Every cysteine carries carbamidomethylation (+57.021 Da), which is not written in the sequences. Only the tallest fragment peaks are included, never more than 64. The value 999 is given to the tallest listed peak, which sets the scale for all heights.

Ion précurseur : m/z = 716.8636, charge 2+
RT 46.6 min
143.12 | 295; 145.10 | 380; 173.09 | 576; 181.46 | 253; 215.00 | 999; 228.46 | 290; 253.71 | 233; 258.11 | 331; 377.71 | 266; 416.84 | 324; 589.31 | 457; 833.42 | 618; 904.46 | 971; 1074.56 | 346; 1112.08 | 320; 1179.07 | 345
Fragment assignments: 833.42 -> y8, 904.46 -> y9, 1074.56 -> y11, 173.09 -> b2, 145.10 -> a2, 258.11 -> int(AAD)
Candidate: TAADAVAMLNAGATR 90%
Monoisotopic mass: 1431.7140 Da
Precursor mass error: -1.0 ppm
Explained intensity: 46%
Protein: Deoxyribose-phosphate aldolase (deoC, P9WP03)
Location: 196-210
Species: Mycobacterium tuberculosis
Measured neutral mass: 1431.713 Da
Order not shown by the fragments: T1-A2, A3-D4, A5-V6, M8-R15

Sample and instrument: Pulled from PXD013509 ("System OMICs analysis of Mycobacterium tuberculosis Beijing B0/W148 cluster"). Organism of origin: Mycobacterium tuberculosis. For digestion, trypsin was used. Instrument = Q Exactive.